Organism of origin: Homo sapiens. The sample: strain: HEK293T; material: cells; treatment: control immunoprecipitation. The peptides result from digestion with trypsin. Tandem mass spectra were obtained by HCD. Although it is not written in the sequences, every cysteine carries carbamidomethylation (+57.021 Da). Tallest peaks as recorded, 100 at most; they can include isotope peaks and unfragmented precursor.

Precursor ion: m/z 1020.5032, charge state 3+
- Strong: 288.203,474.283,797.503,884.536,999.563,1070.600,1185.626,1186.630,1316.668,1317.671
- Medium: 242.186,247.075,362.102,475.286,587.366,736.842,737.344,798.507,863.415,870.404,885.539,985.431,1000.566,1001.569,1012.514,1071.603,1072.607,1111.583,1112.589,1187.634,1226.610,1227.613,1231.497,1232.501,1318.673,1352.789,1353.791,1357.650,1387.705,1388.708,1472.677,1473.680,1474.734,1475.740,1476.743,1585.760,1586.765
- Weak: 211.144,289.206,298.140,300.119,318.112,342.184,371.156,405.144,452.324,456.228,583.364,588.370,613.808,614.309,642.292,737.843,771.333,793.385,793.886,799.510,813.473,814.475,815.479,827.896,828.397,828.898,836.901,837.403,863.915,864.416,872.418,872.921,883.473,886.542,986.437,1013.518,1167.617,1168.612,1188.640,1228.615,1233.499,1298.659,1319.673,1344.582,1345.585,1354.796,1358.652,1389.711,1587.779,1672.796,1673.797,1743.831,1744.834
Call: KIPLMNGEEVDMDLSAMDADSPLLWIR (confident)
PTMs: none
Monoisotopic mass: 3058.4814 Da
Explained intensity: 91%
Bonds covered: 20 of 26
From protein: Transcription initiation factor TFIID subunit 2 (TAF2, Q6P1X5)
Position in protein: 603-629
Taxon: Homo sapiens
Observed mass: 3058.488 Da
Order taken from the database: K1-I2, P3-L4, N6-E8, P22-L23, I26-R27
Peaks accounted for: 288.20 [y2] | 474.28 [y3] | 587.37 [y4] | 797.50 [y6] | 884.54 [y7] | 999.56 [y8] | 1070.60 [y9] | 1185.63 [y10] | 1316.67 [y11] | 1387.71 [y12] | 1474.73 [y13] | 242.19 [b2] | 452.32 [b4] | 583.36 [b5] | 883.47 [b8] | 1012.51 [b9] | 1111.58 [b10] | 1226.61 [b11] | 613.81 [b11^2] | 1357.65 [b12] | 1472.68 [b13] | 736.84 [b13^2] | 1585.76 [b14] | 793.39 [b14^2] | 1672.80 [b15] | 836.90 [b15^2] | 1743.83 [b16] | 872.42 [b16^2] | 1167.62 [y10-18] | 1298.66 [y11-18] | 827.90 [b15-18^2] | 863.42 [b16-18^2] | 211.14 [internal IP] | 247.08 [internal DM] | 300.12 [internal DSP] | 318.11 [internal AMD] | 342.18 [internal PLM] | 362.10 [internal DMD] | 371.16 [internal ADSP] | 405.14 [internal SAMD] | 456.23 [internal PLMN] | 642.29 [internal PLMNGE] | 289.21 [y2 13C] | 475.29 [y3 13C] | 588.37 [y4 13C] | 614.31 [b11^2 13C] | 737.34 [b13^2 13C] | 737.84 [b13^2 13C2] | 793.89 [b14^2 13C] | 798.51 [y6 13C] | 799.51 [y6 13C2] | 828.40 [b15-18^2 13C] | 828.90 [b15-18^2 13C2] | 837.40 [b15^2 13C] | 863.92 [b16-18^2 13C] | 864.42 [b16-18^2 13C2] | 872.92 [b16^2 13C] | 885.54 [y7 13C] | 886.54 [y7 13C2] | 1000.57 [y8 13C] | 1001.57 [y8 13C2] | 1013.52 [b9 13C] | 1071.60 [y9 13C] | 1072.61 [y9 13C2] | 1112.59 [b10 13C] | 1168.61 [y10-18 13C] | 1186.63 [y10 13C] | 1187.63 [y10 13C2] | 1188.64 [y10 13C3] | 1227.61 [b11 13C] | 1228.62 [b11 13C2] | 1317.67 [y11 13C] | 1318.67 [y11 13C2] | 1319.67 [y11 13C3] | 1358.65 [b12 13C] | 1388.71 [y12 13C] | 1389.71 [y12 13C2] | 1473.68 [b13 13C] | 1475.74 [y13 13C] | 1476.74 [y13 13C2] | 1586.77 [b14 13C] | 1587.78 [b14 13C2] | 1673.80 [b15 13C] | 1744.83 [b16 13C]